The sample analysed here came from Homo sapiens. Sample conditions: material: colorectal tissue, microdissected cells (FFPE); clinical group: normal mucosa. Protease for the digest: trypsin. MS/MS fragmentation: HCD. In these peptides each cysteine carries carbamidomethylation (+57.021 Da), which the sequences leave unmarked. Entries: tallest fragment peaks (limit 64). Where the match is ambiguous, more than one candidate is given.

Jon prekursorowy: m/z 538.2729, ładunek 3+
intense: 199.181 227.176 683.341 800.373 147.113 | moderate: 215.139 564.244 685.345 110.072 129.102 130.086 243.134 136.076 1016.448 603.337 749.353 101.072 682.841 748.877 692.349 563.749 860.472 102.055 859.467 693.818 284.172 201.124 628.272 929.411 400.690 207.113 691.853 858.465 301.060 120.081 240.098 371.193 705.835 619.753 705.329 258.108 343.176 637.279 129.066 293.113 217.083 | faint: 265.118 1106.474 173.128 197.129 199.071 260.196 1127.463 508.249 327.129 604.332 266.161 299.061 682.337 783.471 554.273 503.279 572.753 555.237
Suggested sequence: LLLEQSEN[+0.9840]GACLHK
Match probability: 99%
Modified residues: deamidation on N8 | Elemental formula: C68H113N19O24S | Theoretical neutral mass: 1611.7927 Da | Precursor error: +2.6 ppm | Share of listed intensity explained: 64% | Bonds covered: 9 of 13 | From protein: Beta-1,4 N-acetylgalactosaminyltransferase 2 (B4GALNT2, Q8NHY0) | Taxon: Homo sapiens | Measured neutral mass: 1611.797 Da
Fragment matches: 199.181 is a2; 227.176 is b2; 800.373 is y7; 147.113 is y1; 215.139 is int. LE-CO; 564.244 is y10-NH3 2+; 685.345 is y6; 110.072 is imm(H); 129.102 is y1-H2O; 130.086 is y1-NH3; 243.134 is int. LE; 1016.448 is y9; 101.072 is imm(Q); 563.749 is y10-H2O 2+; 102.055 is imm(E); 693.818 is y12 2+; 284.172 is y2; 628.272 is y11-H2O 2+; 929.411 is y8; 400.690 is y7 2+; 240.098 is int. EQ-H2O; 371.193 is int. LEQ; 258.108 is int. EQ; 343.176 is y6 2+; 637.279 is y11 2+; 129.066 is int. GA; 217.083 is int. SE; 199.071 is int. SE-H2O; 266.161 is y2-H2O; 572.753 is y10 2+